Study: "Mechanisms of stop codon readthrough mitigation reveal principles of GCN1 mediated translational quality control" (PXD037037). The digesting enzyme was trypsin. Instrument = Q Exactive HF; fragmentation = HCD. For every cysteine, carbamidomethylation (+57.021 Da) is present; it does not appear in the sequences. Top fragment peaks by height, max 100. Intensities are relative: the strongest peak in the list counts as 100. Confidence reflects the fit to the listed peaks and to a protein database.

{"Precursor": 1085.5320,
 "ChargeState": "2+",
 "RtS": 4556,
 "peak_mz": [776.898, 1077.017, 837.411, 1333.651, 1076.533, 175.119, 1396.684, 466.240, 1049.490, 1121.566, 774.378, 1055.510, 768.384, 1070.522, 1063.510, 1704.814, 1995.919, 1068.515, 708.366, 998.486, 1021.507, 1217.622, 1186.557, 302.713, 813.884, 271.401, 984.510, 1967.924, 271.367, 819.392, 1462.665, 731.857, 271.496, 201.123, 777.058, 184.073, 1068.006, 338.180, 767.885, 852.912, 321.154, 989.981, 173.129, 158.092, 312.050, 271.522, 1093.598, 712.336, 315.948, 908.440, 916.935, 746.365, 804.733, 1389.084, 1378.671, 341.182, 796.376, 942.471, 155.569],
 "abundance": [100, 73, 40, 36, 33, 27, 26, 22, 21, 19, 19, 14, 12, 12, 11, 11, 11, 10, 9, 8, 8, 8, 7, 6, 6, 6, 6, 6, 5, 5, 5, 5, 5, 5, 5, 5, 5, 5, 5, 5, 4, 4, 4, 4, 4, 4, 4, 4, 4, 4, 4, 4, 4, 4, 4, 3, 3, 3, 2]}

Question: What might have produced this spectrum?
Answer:
1. SSTNLDRPLHPDEIEQYR - almost certain, 99%

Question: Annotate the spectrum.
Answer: 776.898 [y12++], 1077.017 [p-NH3++], 837.411 [y6], 1333.651 [b12], 1076.533 [p-H2O++], 175.119 [y1], 1396.684 [y11], 466.240 [y3], 1049.490 [y8], 1121.566 [b10], 774.378 [b7], 768.384 [y12-NH3++], 1704.814 [b15], 1995.919 [b17], 708.366 [y5], 998.486 [b17++], 1186.557 [y9], 984.510 [b9], 819.392 [y6-H2O], 731.857 [b13++], 338.180 [y2], 767.885 [y12-H2O++], 852.912 [b15++], 321.154 [y2-NH3], 989.981 [y16-NH3++], 158.092 [y1-NH3], 908.440 [b16-NH3++], 916.935 [b16++], 1378.671 [y11-H2O]

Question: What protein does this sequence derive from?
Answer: Uncharacterized protein C51G7.4 (C51G7.4, Q9N5W1, Caenorhabditis elegans), residues 181 to 198 (other genes whose proteins hold it: 2).